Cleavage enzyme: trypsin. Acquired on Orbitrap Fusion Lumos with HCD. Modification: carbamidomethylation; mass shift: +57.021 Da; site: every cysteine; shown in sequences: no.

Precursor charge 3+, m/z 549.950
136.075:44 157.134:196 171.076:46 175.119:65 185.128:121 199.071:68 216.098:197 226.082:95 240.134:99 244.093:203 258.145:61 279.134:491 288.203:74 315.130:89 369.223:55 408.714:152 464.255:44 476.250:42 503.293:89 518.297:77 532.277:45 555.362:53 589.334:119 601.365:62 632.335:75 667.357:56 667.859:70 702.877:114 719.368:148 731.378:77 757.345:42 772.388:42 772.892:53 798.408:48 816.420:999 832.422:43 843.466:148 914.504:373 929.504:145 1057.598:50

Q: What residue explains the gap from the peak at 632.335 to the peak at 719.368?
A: The difference is 87.033, which corresponds to serine (S), residue mass 87.032.

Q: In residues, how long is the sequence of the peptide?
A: It has 14 residues.

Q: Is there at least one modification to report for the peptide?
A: Nope.

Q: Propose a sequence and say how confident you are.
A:
1. NEAFEKIPSETLNR (99%)

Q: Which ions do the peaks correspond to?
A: 816.420 -> y_7 | 244.093 -> b_2 | 216.098 -> a_2 | 408.714 -> y_7^2+ | 719.368 -> y_6 | 929.504 -> y_8 | 702.877 -> y_12^2+ | 240.134 -> internal-EK-18 | 226.082 -> b_2-18 | 503.293 -> y_4 | 315.130 -> b_3 | 518.297 -> internal-FEKI | 632.335 -> y_5 | 667.859 -> y_11^2+ M+1 | 175.119 -> y_1 | 258.145 -> internal-EK | 667.357 -> y_11^2+ | 1057.598 -> y_9 | 798.408 -> y_7-18 | 832.422 -> b_7 | 476.250 -> internal-AFEK